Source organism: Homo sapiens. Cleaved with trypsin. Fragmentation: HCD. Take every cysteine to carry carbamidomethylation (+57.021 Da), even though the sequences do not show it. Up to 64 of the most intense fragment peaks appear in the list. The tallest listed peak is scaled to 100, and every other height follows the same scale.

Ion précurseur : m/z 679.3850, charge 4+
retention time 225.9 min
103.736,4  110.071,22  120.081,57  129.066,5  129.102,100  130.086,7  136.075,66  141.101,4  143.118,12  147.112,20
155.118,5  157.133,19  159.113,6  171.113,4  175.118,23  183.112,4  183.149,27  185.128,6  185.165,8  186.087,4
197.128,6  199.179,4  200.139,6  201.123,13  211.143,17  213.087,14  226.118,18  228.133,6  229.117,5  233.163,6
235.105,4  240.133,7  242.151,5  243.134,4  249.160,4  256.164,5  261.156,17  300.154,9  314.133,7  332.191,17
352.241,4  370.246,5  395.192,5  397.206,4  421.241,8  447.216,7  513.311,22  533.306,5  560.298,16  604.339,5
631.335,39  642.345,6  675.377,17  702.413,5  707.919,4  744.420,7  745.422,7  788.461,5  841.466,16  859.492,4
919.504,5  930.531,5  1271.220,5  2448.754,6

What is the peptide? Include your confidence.
VAKAYAALAALEKLFPDTPLALDANK
Chance of being right: 99%

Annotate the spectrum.
129.102 is y(1)-H2O+ | 136.075 is imm. Y | 120.081 is imm. F | 631.335 is y(6)+ | 183.149 is internal-PL-CO | 513.311 is b(11)-H2O++ | 147.112 is y(1)+ | 157.133 is internal-AL-CO | 211.143 is internal-PL | 332.191 is y(3)+ | 675.377 is b(7)+ | 261.156 is y(2)+ | 560.298 is y(5)+ | 841.466 is y(8)+ | 213.087 is internal-PD | 201.123 is internal-LD-CO | 143.118 is a(2)+ | 300.154 is internal-ALD | 421.241 is y(8)++ | 130.086 is y(1)-NH3+ | 314.133 is internal-PDT | 744.420 is y(7)+ | 447.216 is y(4)+ | 185.128 is internal-AL | 200.139 is internal-AK | 930.531 is b(10)+ | 533.306 is b(5)+ | 604.339 is b(6)+ | 788.461 is b(8)+ | 919.504 is y(17)-H2O++ | 370.246 is b(4)+ | 229.117 is internal-LD | 256.164 is internal-AAL | 141.101 is b(3)-H2O++ | 859.492 is b(9)+ | 243.134 is internal-LE | 171.113 is b(2)+ | 235.105 is internal-AY | 186.087 is internal-AN